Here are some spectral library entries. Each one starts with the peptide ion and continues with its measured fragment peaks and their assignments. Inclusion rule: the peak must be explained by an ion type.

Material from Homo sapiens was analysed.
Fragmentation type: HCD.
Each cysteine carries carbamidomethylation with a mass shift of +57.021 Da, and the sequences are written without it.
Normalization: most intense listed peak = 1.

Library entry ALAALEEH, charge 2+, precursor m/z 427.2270
<pre>
110.07 / 0.19 "Imm-H"
115.09 / 0.04 "int(AA-CO)"
143.08 / 0.04 "int(AA)"
156.08 / 0.43 "y1"
157.13 / 1.00 "a2"
185.13 / 0.46 "b2"
243.13 / 0.05 "int(LE)"
256.17 / 0.18 "b3"
259.09 / 0.03 "int(EE)"
267.11 / 0.21 "y2-H2O"
285.12 / 0.16 "y2"
314.17 / 0.03 "int(ALE)"
327.20 / 0.02 "b4"
372.18 / 0.03 "int(LEE)"
385.21 / 0.02 "int(AALE)"
396.15 / 0.12 "y3-H2O"
414.16 / 0.10 "y3"
527.25 / 0.19 "y4"
580.28 / 0.02 "y5-H2O"
598.29 / 0.14 "y5"
651.31 / 0.05 "y6-H2O"
669.32 / 0.35 "y6"
</pre>
Confidence: high, 99%

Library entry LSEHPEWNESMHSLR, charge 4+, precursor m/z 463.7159
<pre>
110.07 / 1.00 "Imm-H"
159.09 / 0.26 "Imm-W"
173.13 / 0.17 "a2"
175.12 / 0.34 "y1"
199.11 / 0.34 "int(PE-CO)"
201.12 / 0.13 "b2"
227.10 / 0.52 "int(PE)"
235.12 / 0.16 "int(HP)"
247.65 / 0.11 "y4-H2O²⁺"
249.10 / 0.32 "int(EH-H2O)"
256.65 / 0.40 "y4²⁺"
267.11 / 0.18 "int(EH)"
288.20 / 0.15 "y2"
336.13 / 0.57 "int(SEH-H2O)"
354.14 / 0.45 "int(SEH)"
365.69 / 0.11 "y6²⁺"
375.23 / 0.74 "y3"
508.23 / 0.16 "y12³⁺"
508.57 / 0.19 "y12³⁺+i"
512.29 / 0.84 "y4"
571.75 / 0.19 "y9-NH3²⁺"
580.26 / 0.24 "y14³⁺"
643.34 / 0.34 "y5"
684.81 / 0.14 "y11-NH3²⁺"
693.32 / 0.52 "b6"
730.37 / 0.54 "y6"
859.41 / 0.22 "y7"
973.45 / 0.28 "y8"
1159.53 / 0.27 "y9"
</pre>
Confidence: high, 99%

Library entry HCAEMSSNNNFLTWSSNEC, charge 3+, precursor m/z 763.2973
<pre>
110.07 / 0.17 "Imm-H"
120.08 / 0.43 "Imm-F"
133.04 / 0.22 "Imm-C(cam)"
159.09 / 0.63 "Imm-W"
179.05 / 1.00 "y1"
244.09 / 0.12 "int(NE)"
288.13 / 0.09 "int(TW)"
290.08 / 0.37 "y2-H2O"
298.10 / 0.24 "b2"
308.09 / 0.16 "y2"
331.12 / 0.10 "int(SNE)"
418.16 / 0.17 "int(SSNE)"
422.13 / 0.09 "y3"
498.17 / 0.26 "b4"
516.19 / 0.12 "b9²⁺"
564.69 / 0.18 "b10-NH3²⁺"
573.21 / 0.28 "b10²⁺"
579.17 / 0.09 "y5-NH3"
596.19 / 0.12 "y5"
629.22 / 0.31 "b5"
638.23 / 0.13 "b11-NH3²⁺"
646.74 / 0.42 "b11²⁺"
716.24 / 0.14 "b6"
917.32 / 0.11 "b8"
1145.40 / 0.16 "b10"
1292.48 / 0.09 "b11"
</pre>
Confidence: high, 99%

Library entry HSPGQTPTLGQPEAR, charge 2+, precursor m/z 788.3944
<pre>
110.07 / 0.27 "Imm-H"
175.12 / 0.05 "y1"
197.10 / 0.13 "a2"
225.10 / 0.98 "b2"
246.16 / 0.12 "y2"
283.14 / 0.10 "int(PGQ)"
384.19 / 0.09 "int(PGQT)"
455.23 / 0.03 "y4-NH3"
472.25 / 0.14 "y4"
484.76 / 0.04 "y9²⁺"
507.23 / 0.04 "b5"
590.26 / 0.07 "b6-H2O"
608.28 / 0.04 "b6"
657.33 / 0.13 "y6"
667.35 / 0.09 "y13-H2O²⁺"
667.84 / 0.06 "y13-NH3²⁺"
676.35 / 0.46 "y13²⁺"
710.86 / 0.03 "y14-H2O²⁺"
711.36 / 0.03 "y14-NH3²⁺"
719.87 / 0.10 "y14²⁺"
779.39 / 0.70 "parent-H2O²⁺"
871.47 / 0.04 "y8"
968.51 / 0.62 "y9"
1069.56 / 0.18 "y10"
1254.64 / 0.08 "y12"
1351.69 / 1.00 "y13"
1438.73 / 0.08 "y14"
</pre>
Confidence: high, 99%

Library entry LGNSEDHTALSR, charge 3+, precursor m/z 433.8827
<pre>
110.07 / 0.70 "Imm-H"
175.12 / 0.33 "y1"
262.15 / 0.17 "y2"
396.19 / 0.22 "y11³⁺"
446.27 / 0.28 "y4"
499.24 / 0.17 "y9-H2O²⁺"
508.25 / 0.40 "y9²⁺"
547.32 / 0.40 "y5"
556.76 / 0.18 "y10-NH3²⁺"
565.27 / 0.24 "y10²⁺"
584.77 / 0.28 "y11-H2O²⁺"
585.27 / 0.44 "y11-NH3²⁺"
593.78 / 1.00 "y11²⁺"
684.38 / 0.26 "y6"
799.41 / 0.27 "y7"
</pre>
Confidence: high, 99%

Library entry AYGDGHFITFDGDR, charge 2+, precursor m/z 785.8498
<pre>
110.07 / 0.18 "Imm-H"
136.08 / 0.25 "Imm-Y"
175.12 / 0.38 "y1"
195.09 / 0.11 "int(GH)"
207.11 / 0.29 "a2"
215.14 / 0.09 "int(IT)"
235.11 / 0.12 "b2"
285.14 / 0.07 "int(HF)"
342.16 / 0.08 "int(GHF)"
347.17 / 0.66 "y3"
367.14 / 0.07 "int(GDGH)"
462.19 / 0.10 "y4"
554.27 / 0.16 "y9²⁺"
573.24 / 0.26 "a6"
582.78 / 0.09 "y10²⁺"
601.24 / 0.28 "b6"
609.26 / 0.16 "y5"
668.80 / 0.21 "y12²⁺"
710.31 / 0.62 "y6"
720.31 / 0.17 "a7"
748.31 / 0.26 "b7"
750.33 / 0.14 "y13²⁺"
776.84 / 0.10 "parent-H2O²⁺"
823.39 / 0.75 "y7"
861.39 / 0.12 "b8"
970.46 / 1.00 "y8"
1107.52 / 0.12 "y9"
1164.54 / 0.17 "y10"
1224.53 / 0.06 "b11"
1336.60 / 0.22 "y12"
</pre>
Confidence: high, 99%